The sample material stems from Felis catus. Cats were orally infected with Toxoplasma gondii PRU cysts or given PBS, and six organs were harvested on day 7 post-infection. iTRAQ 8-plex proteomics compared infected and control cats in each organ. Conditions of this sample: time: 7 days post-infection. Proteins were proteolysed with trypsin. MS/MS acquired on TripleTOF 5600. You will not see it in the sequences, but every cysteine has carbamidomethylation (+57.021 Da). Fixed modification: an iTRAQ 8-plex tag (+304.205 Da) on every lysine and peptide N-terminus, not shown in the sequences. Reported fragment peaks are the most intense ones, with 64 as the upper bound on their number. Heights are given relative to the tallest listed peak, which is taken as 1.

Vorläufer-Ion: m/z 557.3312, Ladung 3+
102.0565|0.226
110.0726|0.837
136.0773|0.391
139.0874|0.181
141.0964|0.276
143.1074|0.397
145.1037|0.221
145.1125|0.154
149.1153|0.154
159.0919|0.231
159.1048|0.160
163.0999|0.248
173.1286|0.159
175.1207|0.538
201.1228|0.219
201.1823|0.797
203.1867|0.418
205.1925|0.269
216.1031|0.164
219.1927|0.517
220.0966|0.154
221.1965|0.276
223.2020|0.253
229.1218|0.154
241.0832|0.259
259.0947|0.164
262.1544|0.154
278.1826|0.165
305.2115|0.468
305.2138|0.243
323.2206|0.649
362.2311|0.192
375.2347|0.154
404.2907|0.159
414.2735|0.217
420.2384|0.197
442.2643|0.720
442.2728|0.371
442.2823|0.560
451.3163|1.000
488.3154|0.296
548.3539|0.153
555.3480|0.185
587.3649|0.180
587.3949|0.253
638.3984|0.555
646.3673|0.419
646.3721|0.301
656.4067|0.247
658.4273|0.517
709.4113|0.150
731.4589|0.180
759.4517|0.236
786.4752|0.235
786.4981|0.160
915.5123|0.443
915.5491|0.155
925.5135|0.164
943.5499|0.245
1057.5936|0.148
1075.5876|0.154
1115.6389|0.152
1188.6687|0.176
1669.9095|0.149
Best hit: HLTVEQAVLLSR - confident, 99%
Modifications: only the fixed ones
Chemical formula: C67[13C]7H128N21[15N]O21
Precursor mass error: -6.7 ppm
Bond coverage: 11 of 11
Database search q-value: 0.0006
Observed mass: 1668.972 Da
Residues the ladder does not order: none
Peak labels: 102.0565 = imm(E) | 110.0726 = imm(H) | 175.1207 = y1 | 262.1544 = y2 | 278.1826 = b2++ | 305.2138 = whole tag | 375.2347 = y3 | 414.2735 = a1 | 442.2728 = b1 | 488.3154 = y4 | 555.3480 = b2 | 587.3949 = y5 | 638.3984 = b3-H2O | 656.4067 = b3 | 658.4273 = y6 | 786.4752 = y7 | 915.5123 = y8 | 1115.6389 = y10